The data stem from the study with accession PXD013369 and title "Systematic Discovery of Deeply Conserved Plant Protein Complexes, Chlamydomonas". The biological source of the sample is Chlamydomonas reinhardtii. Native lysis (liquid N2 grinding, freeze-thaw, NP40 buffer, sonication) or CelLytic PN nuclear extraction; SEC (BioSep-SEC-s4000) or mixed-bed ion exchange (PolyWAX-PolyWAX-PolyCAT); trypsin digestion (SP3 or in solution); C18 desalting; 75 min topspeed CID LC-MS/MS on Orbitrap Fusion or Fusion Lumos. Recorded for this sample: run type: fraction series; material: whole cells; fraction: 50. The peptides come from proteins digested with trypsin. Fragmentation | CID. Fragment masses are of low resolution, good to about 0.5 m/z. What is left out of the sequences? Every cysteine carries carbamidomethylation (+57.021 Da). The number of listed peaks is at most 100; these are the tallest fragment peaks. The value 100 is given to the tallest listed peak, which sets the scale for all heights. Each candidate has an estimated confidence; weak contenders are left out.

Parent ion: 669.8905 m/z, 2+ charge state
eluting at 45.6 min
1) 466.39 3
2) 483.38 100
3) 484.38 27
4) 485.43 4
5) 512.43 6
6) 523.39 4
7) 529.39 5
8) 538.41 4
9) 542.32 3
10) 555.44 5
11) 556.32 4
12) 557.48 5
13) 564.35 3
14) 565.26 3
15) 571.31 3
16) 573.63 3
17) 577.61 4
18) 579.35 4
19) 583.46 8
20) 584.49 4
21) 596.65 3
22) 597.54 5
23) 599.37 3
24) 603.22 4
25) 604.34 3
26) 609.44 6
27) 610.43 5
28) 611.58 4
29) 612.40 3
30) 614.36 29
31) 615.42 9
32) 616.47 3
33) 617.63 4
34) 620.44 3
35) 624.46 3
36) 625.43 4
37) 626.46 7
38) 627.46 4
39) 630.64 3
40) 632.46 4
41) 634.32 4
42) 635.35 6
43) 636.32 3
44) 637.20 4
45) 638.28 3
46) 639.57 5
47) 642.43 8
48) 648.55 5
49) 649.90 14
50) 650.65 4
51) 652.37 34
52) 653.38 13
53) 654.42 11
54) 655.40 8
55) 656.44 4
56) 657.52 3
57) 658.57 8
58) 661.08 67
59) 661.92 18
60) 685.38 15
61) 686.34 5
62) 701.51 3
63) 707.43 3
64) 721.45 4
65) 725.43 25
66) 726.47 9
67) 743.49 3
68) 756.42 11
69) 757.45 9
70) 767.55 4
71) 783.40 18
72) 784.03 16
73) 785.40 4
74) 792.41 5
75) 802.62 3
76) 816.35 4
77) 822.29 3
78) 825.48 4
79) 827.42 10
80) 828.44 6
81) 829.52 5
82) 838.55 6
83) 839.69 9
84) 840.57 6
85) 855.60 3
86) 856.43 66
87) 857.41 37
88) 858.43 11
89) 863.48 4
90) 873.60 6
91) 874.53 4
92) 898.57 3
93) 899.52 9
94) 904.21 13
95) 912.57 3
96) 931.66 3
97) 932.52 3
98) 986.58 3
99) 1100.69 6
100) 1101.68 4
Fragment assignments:
mz,ion
483.38,y5-H2O
661.08,precursor-H2O++
614.36,y6
484.38,y5-H2O isotope
725.43,b7
726.47,b7 isotope
615.42,y6 isotope
1100.69,y11
838.55,b8
873.60,y9
1101.68,y11 isotope
874.53,y9 isotope
986.58,y10
701.51,y7
Plausible peptides:
#1 HTNIATSLLGAIK	0.99
Chemical formula: C59H103N17O18
Calculated mass: 1337.7667 Da
Error: -0.2 ppm
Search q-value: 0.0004
From protein: Uncharacterized protein (CHLRE_12g521350v5, A8J5W3)
Precursor neutral mass: 1337.766 Da
Order not fixed by the main ion series: H1-T2, A5-T6, L9-K13